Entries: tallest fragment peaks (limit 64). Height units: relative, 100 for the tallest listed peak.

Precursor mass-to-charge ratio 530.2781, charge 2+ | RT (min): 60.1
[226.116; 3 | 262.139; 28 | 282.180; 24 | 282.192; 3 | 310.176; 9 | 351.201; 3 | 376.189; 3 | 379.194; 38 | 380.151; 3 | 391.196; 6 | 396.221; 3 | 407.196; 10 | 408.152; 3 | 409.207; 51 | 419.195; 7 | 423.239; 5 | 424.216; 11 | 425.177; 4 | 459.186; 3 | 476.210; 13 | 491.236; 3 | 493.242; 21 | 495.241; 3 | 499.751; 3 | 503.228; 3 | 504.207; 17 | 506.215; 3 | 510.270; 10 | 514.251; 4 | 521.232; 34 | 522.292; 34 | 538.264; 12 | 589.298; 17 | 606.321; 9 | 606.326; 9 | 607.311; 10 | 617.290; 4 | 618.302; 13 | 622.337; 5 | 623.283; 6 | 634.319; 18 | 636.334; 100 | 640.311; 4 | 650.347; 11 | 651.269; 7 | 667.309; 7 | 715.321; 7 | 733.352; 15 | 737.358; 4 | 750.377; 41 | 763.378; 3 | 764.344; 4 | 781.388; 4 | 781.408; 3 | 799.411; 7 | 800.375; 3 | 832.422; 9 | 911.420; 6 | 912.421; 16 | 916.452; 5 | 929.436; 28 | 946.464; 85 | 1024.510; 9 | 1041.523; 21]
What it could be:
1. LYNFFIDK - probable
PTMs: none; Elemental formula: C53H74N10O13; Monoisotopic mass: 1058.5437 Da; Precursor mass error: -1.9 ppm; Share of listed intensity explained: 24%; Bonds covered: 4 of 7; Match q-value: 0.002; Protein: Adenosylmethionine-8-amino-7-oxononanoate aminotransferase (bioA, A0A1J7BUA0); Position in protein: 378-385; Order taken from the database: Y2-N3, F5-I6, D7-K8
Peak assignments:
262.139  y(2)
376.189  FID internal
391.196  b(3)
510.270  a(4)
522.292  y(4)
538.264  b(4)
781.388  b(6)-NH3
929.436  y(7)-NH3
946.464  y(7)

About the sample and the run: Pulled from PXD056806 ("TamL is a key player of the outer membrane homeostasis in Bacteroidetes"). The sample originates from Flavobacterium johnsoniae. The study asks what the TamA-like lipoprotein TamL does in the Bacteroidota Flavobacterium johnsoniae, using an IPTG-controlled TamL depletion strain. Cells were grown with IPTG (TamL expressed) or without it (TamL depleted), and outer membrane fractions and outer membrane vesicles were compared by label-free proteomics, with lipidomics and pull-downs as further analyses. Conditions of this sample: medium: CYE medium. The proteins underwent trypsin digestion. Instrument for these spectra: timsTOF Pro.